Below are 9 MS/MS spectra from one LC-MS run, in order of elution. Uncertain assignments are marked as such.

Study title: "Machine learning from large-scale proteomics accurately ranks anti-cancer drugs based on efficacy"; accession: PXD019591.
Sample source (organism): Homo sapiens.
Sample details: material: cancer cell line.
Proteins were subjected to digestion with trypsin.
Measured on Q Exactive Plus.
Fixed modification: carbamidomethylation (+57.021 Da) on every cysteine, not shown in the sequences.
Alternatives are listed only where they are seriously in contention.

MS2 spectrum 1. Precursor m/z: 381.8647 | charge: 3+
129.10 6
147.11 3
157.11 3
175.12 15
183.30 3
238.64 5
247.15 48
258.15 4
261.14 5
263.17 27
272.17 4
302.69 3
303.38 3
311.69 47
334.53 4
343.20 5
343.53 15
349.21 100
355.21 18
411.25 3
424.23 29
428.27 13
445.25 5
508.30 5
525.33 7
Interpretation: RTPS[+79.9663]PPPRR (very likely, 95%)
Modified residues: phosphorylation on S4
Calculated monoisotopic mass: 1142.5710 Da
Precursor error: +1.1 ppm
Cleavages seen: 6 of 8
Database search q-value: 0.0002
Assignments:
129.10 6 ?
147.11 3 ?
157.11 3 y1-H2O
175.12 15 y1
183.30 3 ?
238.64 5 ?
247.15 48 ?
258.15 4 b2
261.14 5 b5-H3PO4^2
263.17 27 y4^2
272.17 4 ?
302.69 3 ?
303.38 3 ?
311.69 47 y5^2
334.53 4 ?
343.20 5 ?
343.53 15 ?
349.21 100 prec-H3PO4^3
355.21 18 b3
411.25 3 y3-NH3
424.23 29 b4-H3PO4
428.27 13 y3
445.25 5 y8-H3PO4^2
508.30 5 y4-NH3
525.33 7 y4

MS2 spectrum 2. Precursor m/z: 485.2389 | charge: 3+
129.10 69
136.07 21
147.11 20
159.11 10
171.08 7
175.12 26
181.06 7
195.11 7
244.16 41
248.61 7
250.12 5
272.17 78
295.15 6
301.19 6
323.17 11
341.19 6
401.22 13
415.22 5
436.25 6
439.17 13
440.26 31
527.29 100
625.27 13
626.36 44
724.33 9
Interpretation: KKEQSEVSVS[+79.9663]PR (near certain, 99%)
Modified residues: phosphorylation on S10
Calculated monoisotopic mass: 1452.6974 Da
Precursor error: -1.7 ppm
Cleavages seen: 6 of 11
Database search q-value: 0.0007
Assignments:
129.10 69 b2^2
136.07 21 ?
147.11 20 ?
159.11 10 ?
171.08 7 ?
175.12 26 y1
181.06 7 ?
195.11 7 ?
244.16 41 ?
248.61 7 ?
250.12 5 ?
272.17 78 y2
295.15 6 ?
301.19 6 ?
323.17 11 ?
341.19 6 y3-H3PO4
401.22 13 ?
415.22 5 b7^2
436.25 6 ?
439.17 13 y3
440.26 31 y4-H3PO4
527.29 100 y5-H3PO4
625.27 13 y5
626.36 44 y6-H3PO4
724.33 9 y6

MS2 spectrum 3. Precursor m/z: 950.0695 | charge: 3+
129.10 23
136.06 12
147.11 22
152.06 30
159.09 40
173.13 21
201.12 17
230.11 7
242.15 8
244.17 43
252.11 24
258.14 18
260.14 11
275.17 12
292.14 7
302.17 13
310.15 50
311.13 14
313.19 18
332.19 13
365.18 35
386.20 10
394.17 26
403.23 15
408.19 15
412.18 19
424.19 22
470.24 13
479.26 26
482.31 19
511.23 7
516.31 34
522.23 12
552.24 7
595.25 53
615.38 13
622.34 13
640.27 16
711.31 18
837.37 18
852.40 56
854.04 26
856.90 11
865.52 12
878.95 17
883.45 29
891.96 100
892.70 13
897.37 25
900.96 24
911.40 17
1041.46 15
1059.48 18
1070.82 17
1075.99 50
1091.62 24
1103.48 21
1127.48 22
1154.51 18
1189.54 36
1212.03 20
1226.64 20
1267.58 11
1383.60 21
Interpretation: TAHNSEAADLEESFNEHELEPSS[+79.9663]PK (very likely, 95%)
Modified residues: phosphorylation on S23
Calculated monoisotopic mass: 2847.1872 Da
Precursor error: -0.2 ppm
Cleavages seen: 11 of 24
Assignments:
129.10 23 y1-H2O
136.06 12 ?
147.11 22 y1
152.06 30 ?
159.09 40 ?
173.13 21 ?
201.12 17 ?
230.11 7 ?
242.15 8 ?
244.17 43 y2
252.11 24 ?
258.14 18 ?
260.14 11 ?
275.17 12 ?
292.14 7 b3-H2O
302.17 13 ?
310.15 50 b3
311.13 14 ?
313.19 18 y3-H3PO4
332.19 13 ?
365.18 35 ?
386.20 10 ?
394.17 26 ?
403.23 15 ?
408.19 15 ?
412.18 19 ?
424.19 22 b4
470.24 13 ?
479.26 26 ?
482.31 19 ?
511.23 7 b5
516.31 34 ?
522.23 12 ?
552.24 7 y9^2
595.25 53 y5
615.38 13 ?
622.34 13 ?
640.27 16 b6
711.31 18 b7
837.37 18 y7
852.40 56 ?
854.04 26 ?
856.90 11 ?
865.52 12 ?
878.95 17 ?
883.45 29 ?
891.96 100 ?
892.70 13 ?
897.37 25 b9
900.96 24 ?
911.40 17 ?
1041.46 15 ?
1059.48 18 ?
1070.82 17 ?
1075.99 50 ?
1091.62 24 ?
1103.48 21 y9
1127.48 22 b20^2
1154.51 18 ?
1189.54 36 ?
1212.03 20 ?
1226.64 20 ?
1267.58 11 ?
1383.60 21 ?

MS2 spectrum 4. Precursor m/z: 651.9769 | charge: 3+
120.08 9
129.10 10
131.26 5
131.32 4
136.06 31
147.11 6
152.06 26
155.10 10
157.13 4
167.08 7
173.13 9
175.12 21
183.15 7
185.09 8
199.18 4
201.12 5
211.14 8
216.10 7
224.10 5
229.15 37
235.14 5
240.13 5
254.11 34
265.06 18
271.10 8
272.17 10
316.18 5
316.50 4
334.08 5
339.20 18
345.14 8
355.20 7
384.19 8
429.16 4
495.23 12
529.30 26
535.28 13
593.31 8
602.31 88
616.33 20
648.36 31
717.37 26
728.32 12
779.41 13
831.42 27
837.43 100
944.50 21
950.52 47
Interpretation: S[+79.9663]NSLSEQLAINTSPDAVK (likely, 65%); else SNS[+79.9663]LSEQLAINTSPDAVK (long shot, 20%); else SNSLS[+79.9663]EQLAINTSPDAVK (long shot, 10%)
Assignments, assuming the first:
120.08 9 ?
129.10 10 y1-H2O
131.26 5 ?
131.32 4 ?
136.06 31 ?
147.11 6 y1
152.06 26 ?
155.10 10 ?
157.13 4 ?
167.08 7 ?
173.13 9 ?
175.12 21 ?
183.15 7 ?
185.09 8 ?
199.18 4 ?
201.12 5 ?
211.14 8 ?
216.10 7 ?
224.10 5 ?
229.15 37 y2-NH3
235.14 5 ?
240.13 5 ?
254.11 34 ?
265.06 18 ?
271.10 8 b3-H3PO4
272.17 10 ?
316.18 5 ?
316.50 4 ?
334.08 5 ?
339.20 18 ?
345.14 8 int SEQ
355.20 7 ?
384.19 8 b4-H3PO4
429.16 4 ?
495.23 12 ?
529.30 26 y5
535.28 13 ?
593.31 8 ?
602.31 88 ?
616.33 20 y6
648.36 31 ?
717.37 26 y7
728.32 12 b7-H3PO4
779.41 13 ?
831.42 27 y8
837.43 100 ?
944.50 21 y9
950.52 47 ?

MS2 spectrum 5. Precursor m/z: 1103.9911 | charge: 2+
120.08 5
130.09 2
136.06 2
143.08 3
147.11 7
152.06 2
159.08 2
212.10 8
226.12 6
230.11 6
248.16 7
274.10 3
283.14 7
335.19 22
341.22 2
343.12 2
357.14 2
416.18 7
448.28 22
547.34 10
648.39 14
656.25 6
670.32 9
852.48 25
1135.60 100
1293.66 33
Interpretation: AASADS[+79.9663]TTEGTPADGFTVLSTK (toss-up, 40%); else AASADST[+79.9663]TEGTPADGFTVLSTK (long shot, 35%); else AASADSTT[+79.9663]EGTPADGFTVLSTK (long shot, 20%)
Assignments, assuming the first:
120.08 5 F immonium
130.09 2 y1-NH3
136.06 2 ?
143.08 3 b2
147.11 7 y1
152.06 2 ?
159.08 2 int AS
212.10 8 b3-H2O
226.12 6 ?
230.11 6 b3
248.16 7 y2
274.10 3 int SAD
283.14 7 b4-H2O
335.19 22 y3
341.22 2 ?
343.12 2 ?
357.14 2 ?
416.18 7 b5
448.28 22 y4
547.34 10 y5
648.39 14 y6
656.25 6 ?
670.32 9 ?
852.48 25 y8
1135.60 100 y11
1293.66 33 y13

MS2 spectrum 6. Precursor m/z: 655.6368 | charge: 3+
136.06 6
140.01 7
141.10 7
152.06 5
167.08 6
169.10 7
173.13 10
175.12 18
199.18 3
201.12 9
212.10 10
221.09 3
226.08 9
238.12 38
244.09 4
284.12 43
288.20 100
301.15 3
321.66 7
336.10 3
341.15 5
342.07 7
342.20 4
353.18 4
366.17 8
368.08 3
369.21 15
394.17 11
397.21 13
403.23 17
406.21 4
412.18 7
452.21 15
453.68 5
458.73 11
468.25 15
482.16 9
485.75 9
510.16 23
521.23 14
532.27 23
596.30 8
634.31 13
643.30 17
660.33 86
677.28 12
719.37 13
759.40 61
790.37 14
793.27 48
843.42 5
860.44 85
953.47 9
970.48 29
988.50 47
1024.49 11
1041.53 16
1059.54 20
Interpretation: SSS[+79.9663]PAPADIAQTVQEDLR (toss-up, 60%); else S[+79.9663]SSPAPADIAQTVQEDLR (long shot, 25%); else SS[+79.9663]SPAPADIAQTVQEDLR (long shot, 15%)
Assignments, assuming the first:
136.06 6 ?
140.01 7 ?
141.10 7 int PA-CO
152.06 5 ?
167.08 6 ?
169.10 7 int PA
173.13 10 int TV-CO
175.12 18 y1
199.18 3 ?
201.12 9 int TV
212.10 10 ?
221.09 3 ?
226.08 9 ?
238.12 38 ?
244.09 4 b3-H3PO4
284.12 43 int PAD
288.20 100 y2
301.15 3 int AQT
321.66 7 y5-H2O^2
336.10 3 int S[+79.9663]PA
341.15 5 b4-H3PO4
342.07 7 b3
342.20 4 ?
353.18 4 ?
366.17 8 ?
368.08 3 ?
369.21 15 ?
394.17 11 ?
397.21 13 int PADI
403.23 17 y3
406.21 4 ?
412.18 7 b5-H3PO4
452.21 15 int PAPAD
453.68 5 ?
458.73 11 ?
468.25 15 int PADIA
482.16 9 a5
485.75 9 y8-H2O^2
510.16 23 b5
521.23 14 ?
532.27 23 y4
596.30 8 int PADIAQ
634.31 13 ?
643.30 17 y5-NH3
660.33 86 y5
677.28 12 ?
719.37 13 y13-H2O^2
759.40 61 y6
790.37 14 ?
793.27 48 b8
843.42 5 y7-NH3
860.44 85 y7
953.47 9 ?
970.48 29 y8-H2O
988.50 47 y8
1024.49 11 ?
1041.53 16 y9-H2O
1059.54 20 y9

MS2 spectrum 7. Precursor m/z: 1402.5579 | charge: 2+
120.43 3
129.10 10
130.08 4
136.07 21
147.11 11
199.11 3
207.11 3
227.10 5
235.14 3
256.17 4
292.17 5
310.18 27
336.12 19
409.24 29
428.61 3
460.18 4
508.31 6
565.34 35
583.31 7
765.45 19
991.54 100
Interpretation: AAYGDLS[+79.9663]S[+79.9663]EEEEENEPESLGVVYK (likely, 75%); else AAY[+79.9663]GDLSS[+79.9663]EEEEENEPESLGVVYK (long shot, 5%); else AAY[+79.9663]GDLS[+79.9663]SEEEEENEPESLGVVYK (long shot, 5%)
Assignments, assuming the first:
120.43 3 ?
129.10 10 y1-H2O
130.08 4 y1-NH3
136.07 21 Y immonium
147.11 11 y1
199.11 3 int EP-CO
207.11 3 ?
227.10 5 int EP
235.14 3 ?
256.17 4 int GVV
292.17 5 y2-H2O
310.18 27 y2
336.12 19 int YGD
409.24 29 y3
428.61 3 ?
460.18 4 b5-H2O
508.31 6 y4
565.34 35 y5
583.31 7 int PESLGV
765.45 19 y7
991.54 100 y9

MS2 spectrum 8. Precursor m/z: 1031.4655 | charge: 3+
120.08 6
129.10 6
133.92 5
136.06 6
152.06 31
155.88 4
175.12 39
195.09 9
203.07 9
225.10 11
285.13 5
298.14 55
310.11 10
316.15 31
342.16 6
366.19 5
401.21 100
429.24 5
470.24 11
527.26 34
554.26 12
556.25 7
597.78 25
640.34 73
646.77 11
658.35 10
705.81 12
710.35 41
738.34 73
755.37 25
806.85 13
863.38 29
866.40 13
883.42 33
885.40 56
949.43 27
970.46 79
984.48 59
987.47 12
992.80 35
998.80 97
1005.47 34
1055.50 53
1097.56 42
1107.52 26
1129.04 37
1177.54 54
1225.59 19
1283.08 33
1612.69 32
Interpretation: DSLLDGHFVLATLSDTDSHSQDLGS[+79.9663]PER (near certain, 99%)
Modified residues: phosphorylation on S25
Calculated monoisotopic mass: 3091.3772 Da
Precursor error: -0.8 ppm
Cleavages seen: 10 of 27
Assignments:
120.08 6 F immonium
129.10 6 ?
133.92 5 ?
136.06 6 ?
152.06 31 ?
155.88 4 ?
175.12 39 y1
195.09 9 int GH
203.07 9 b2
225.10 11 int SH
285.13 5 int HF
298.14 55 b3-H2O
310.11 10 int DGH
316.15 31 b3
342.16 6 int GHF
366.19 5 ?
401.21 100 y3
429.24 5 b4
470.24 11 y4-H3PO4
527.26 34 y5-H3PO4
554.26 12 y10-H3PO4^2
556.25 7 ?
597.78 25 y11-H3PO4^2
640.34 73 y6-H3PO4
646.77 11 y11^2
658.35 10 ?
705.81 12 y13-H3PO4^2
710.35 41 ?
738.34 73 b7
755.37 25 y7-H3PO4
806.85 13 y15-H3PO4^2
863.38 29 y16-H3PO4^2
866.40 13 ?
883.42 33 y8-H3PO4
885.40 56 b8
949.43 27 y18-H3PO4^2
970.46 79 y9-H3PO4
984.48 59 b9
987.47 12 ?
992.80 35 ?
998.80 97 prec-H3PO4^3
1005.47 34 ?
1055.50 53 y20-H3PO4^2
1097.56 42 b10
1107.52 26 y10-H3PO4
1129.04 37 y21-H3PO4^2
1177.54 54 ?
1225.59 19 b23-H2O^2
1283.08 33 ?
1612.69 32 y15-H3PO4

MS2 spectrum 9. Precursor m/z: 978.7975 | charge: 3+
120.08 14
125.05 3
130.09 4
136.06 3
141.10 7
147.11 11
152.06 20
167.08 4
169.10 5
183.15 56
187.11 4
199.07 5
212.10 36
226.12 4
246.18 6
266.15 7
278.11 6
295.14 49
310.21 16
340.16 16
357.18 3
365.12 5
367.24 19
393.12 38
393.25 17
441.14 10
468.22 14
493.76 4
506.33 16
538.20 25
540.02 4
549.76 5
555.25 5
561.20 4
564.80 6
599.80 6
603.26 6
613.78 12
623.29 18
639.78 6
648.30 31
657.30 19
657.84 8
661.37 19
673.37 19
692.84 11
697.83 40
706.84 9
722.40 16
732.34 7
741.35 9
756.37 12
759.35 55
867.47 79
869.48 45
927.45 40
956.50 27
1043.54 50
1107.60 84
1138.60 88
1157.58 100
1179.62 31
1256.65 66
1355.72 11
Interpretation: S[+79.9663]VPNT[+79.9663]PLRPNQQSVVNSSFSELFVK (near certain, 99%)
Modified residues: phosphorylation on S1 and phosphorylation on T5
Calculated monoisotopic mass: 2933.3726 Da
Precursor error: -0.6 ppm
Cleavages seen: 12 of 24
Assignments:
120.08 14 F immonium
125.05 3 ?
130.09 4 y1-NH3
136.06 3 ?
141.10 7 ?
147.11 11 y1
152.06 20 ?
167.08 4 ?
169.10 5 b2-H3PO4
183.15 56 ?
187.11 4 int SV
199.07 5 ?
212.10 36 int PN
226.12 4 ?
246.18 6 y2
266.15 7 b3-H3PO4
278.11 6 ?
295.14 49 ?
310.21 16 ?
340.16 16 int PNQ
357.18 3 ?
365.12 5 ?
367.24 19 int PLR
393.12 38 int PNT[+79.9663]
393.25 17 y3
441.14 10 ?
468.22 14 int PNQQ
493.76 4 ?
506.33 16 y4
538.20 25 ?
540.02 4 ?
549.76 5 ?
555.25 5 int PNQQS
561.20 4 b5-H3PO4
564.80 6 ?
599.80 6 ?
603.26 6 int PNT[+79.9663]PL
613.78 12 ?
623.29 18 ?
639.78 6 ?
648.30 31 ?
657.30 19 ?
657.84 8 ?
661.37 19 ?
673.37 19 ?
692.84 11 ?
697.83 40 b12-H3PO4^2
706.84 9 ?
722.40 16 y6
732.34 7 ?
741.35 9 b13-H3PO4^2
756.37 12 ?
759.35 55 int PNT[+79.9663]PLR
867.47 79 ?
869.48 45 y7
927.45 40 b8-H3PO4
956.50 27 y8
1043.54 50 y9
1107.60 84 ?
1138.60 88 y20^2
1157.58 100 y10
1179.62 31 ?
1256.65 66 y11
1355.72 11 y12